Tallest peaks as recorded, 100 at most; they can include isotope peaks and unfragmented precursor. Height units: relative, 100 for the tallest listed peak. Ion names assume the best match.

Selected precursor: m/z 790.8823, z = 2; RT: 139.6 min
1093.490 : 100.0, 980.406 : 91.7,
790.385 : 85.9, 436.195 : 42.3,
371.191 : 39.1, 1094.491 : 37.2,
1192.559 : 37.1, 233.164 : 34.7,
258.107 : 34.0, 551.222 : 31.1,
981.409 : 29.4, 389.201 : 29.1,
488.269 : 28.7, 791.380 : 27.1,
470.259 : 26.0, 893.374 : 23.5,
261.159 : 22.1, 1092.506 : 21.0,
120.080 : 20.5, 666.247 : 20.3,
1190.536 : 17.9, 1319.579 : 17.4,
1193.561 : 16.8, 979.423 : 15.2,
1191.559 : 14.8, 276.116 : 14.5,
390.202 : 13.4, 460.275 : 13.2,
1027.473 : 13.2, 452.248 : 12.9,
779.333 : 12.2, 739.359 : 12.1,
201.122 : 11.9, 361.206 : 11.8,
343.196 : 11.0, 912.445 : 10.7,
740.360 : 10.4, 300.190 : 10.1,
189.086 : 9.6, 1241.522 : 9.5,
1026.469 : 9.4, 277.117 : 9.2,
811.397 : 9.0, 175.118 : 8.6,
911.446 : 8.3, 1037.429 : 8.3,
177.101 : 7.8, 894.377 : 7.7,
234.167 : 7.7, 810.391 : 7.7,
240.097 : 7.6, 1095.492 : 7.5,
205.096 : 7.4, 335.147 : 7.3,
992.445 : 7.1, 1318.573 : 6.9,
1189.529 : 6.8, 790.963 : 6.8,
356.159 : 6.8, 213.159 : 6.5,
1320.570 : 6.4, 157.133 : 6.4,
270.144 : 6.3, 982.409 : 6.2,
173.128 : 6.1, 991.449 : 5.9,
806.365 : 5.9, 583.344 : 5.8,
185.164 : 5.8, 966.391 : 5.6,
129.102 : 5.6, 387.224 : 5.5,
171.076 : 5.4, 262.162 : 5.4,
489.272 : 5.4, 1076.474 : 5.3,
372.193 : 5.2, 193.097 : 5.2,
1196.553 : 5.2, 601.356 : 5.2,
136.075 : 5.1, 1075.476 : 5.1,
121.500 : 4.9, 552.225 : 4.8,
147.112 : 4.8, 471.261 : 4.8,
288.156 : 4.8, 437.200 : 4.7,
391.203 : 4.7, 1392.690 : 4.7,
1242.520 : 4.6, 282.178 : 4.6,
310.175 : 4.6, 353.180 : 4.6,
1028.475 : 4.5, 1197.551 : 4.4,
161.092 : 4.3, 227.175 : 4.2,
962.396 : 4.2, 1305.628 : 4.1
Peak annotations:
| m/z | ion |
|---|---|
| 175.118 | y1 +R |
| 335.147 | y2 +C(cam) |
| 436.195 | y3 +T |
| 551.222 | y4 +N(deam) |
| 666.247 | y5 +D |
| 779.333 | y6 +L |
| 893.374 | y7 +N |
| 980.406 | y8 +S |
| 1093.490 | y9 +I |
| 1192.559 | y10 +V |
| 189.086 | b2 +TS |
| 276.116 | b3 +S |
| 389.201 | b4 +L |
| 488.269 | b5 +V |
| 601.356 | b6 +I |
| 962.396 | y8-18 |
| 1075.476 | y9-18 |
| 171.076 | b2-18 |
| 258.107 | b3-18 |
| 371.191 | b4-18 |
| 470.259 | b5-18 |
| 583.344 | b6-18 |
| 161.092 | a2 |
| 361.206 | a4 |
| 460.275 | a5 |
| 173.128 | int. SL-28 |
| 185.164 | int. LV-28 |
| 201.122 | int. SL |
| 213.159 | int. LV |
| 270.144 | int. SSL-18 |
| 282.178 | int. SLV-18 |
| 288.156 | int. SSL |
| 300.190 | int. SLV |
| 387.224 | int. SSLV |
| 372.193 | b4-18 isotope |
| 390.202 | b4 isotope |
| 391.203 | b4 2nd isotope |
| 437.200 | y3 isotope |
| 471.261 | b5-18 isotope |
| 489.272 | b5 isotope |
| 552.225 | y4 isotope |
| 894.377 | y7 isotope |
| 981.409 | y8 isotope |
| 982.409 | y8 2nd isotope |
| 1076.474 | y9-18 isotope |
| 1094.491 | y9 isotope |
| 1095.492 | y9 2nd isotope |
| 1193.561 | y10 isotope |
Likeliest peptide: TSSLVISNLDN(deam)TC(cam)R, 0.99
Modifications: deamidation on N11 and carbamidomethylation on C13
Formula: C63H109N19O26S
Precursor error: -0.7 ppm
Explained intensity: 59%
Bond coverage: 12 of 13
Observed mass: 1579.750 Da

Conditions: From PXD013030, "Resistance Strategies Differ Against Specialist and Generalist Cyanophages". Conditions of this sample: organism: Synechococcus; treatment: cyanophage infection. Protease: trypsin. Spectra were acquired by HCD fragmentation; the instrument was Q Exactive.